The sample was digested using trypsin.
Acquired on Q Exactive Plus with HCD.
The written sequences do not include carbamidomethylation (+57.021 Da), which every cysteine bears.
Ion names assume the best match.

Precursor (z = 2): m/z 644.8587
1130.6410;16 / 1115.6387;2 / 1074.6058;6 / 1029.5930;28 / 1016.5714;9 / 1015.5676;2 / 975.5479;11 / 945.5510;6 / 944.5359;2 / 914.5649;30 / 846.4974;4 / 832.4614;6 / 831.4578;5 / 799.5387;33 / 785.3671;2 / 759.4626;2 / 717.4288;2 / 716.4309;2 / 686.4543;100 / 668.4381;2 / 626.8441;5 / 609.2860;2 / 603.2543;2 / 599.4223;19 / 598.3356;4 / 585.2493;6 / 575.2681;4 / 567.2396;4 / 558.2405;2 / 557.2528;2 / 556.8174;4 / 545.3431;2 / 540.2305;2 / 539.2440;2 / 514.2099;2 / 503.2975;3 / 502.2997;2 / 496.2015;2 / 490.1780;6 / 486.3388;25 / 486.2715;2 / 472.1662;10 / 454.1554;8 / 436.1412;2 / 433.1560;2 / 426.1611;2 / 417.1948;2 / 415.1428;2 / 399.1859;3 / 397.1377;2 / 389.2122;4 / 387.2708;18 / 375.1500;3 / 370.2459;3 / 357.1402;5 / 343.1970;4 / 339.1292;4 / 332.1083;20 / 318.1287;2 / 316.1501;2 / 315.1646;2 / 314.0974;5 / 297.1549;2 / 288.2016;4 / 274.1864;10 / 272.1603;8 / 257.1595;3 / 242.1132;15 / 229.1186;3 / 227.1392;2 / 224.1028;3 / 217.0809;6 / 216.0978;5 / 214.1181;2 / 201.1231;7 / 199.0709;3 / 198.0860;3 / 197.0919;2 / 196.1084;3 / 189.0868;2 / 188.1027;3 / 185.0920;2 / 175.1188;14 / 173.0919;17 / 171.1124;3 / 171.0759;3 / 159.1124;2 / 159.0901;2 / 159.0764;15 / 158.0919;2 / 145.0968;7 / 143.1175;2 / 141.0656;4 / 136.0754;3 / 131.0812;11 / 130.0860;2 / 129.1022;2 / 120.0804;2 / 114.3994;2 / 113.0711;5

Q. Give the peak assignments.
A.
* 131.0812 = a2
* 141.0656 = b2-H2O
* 158.0919 = y1-NH3
* 159.0764 = b2
* 175.1188 = y1
* 189.0868 = internal-TD-CO
* 199.0709 = internal-TD-H2O
* 201.1231 = internal-IS
* 217.0809 = internal-TD
* 229.1186 = internal-DI
* 242.1132 = b3-H2O
* 257.1595 = y2-NH3
* 274.1864 = y2
* 314.0974 = internal-TDD-H2O
* 316.1501 = internal-DIS
* 318.1287 = internal-TTD
* 332.1083 = internal-TDD
* 357.1402 = b4-H2O
* 370.2459 = y3-NH3
* 375.1500 = b4
* 387.2708 = y3
* 433.1560 = internal-TTDD
* 472.1662 = b5-H2O
* 486.3388 = y4
* 490.1780 = b5
* 556.8174 = y10-H2O(2+)
* 585.2493 = b6-H2O
* 599.4223 = y5
* 668.4381 = y6-H2O
* 686.4543 = y6
* 785.3671 = b8-H2O
* 799.5387 = y7
* 914.5649 = y8
* 1029.5930 = y9
* 1130.6410 = y10

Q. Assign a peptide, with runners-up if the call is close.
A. GTTDDISIVIVR
ID confidence: high
Looks chimeric with: NTVESITGIISR (2+, m/z 645.36): b2 216.0978, b3 315.1646, y5 545.3431, y8 846.4974, y9 975.5479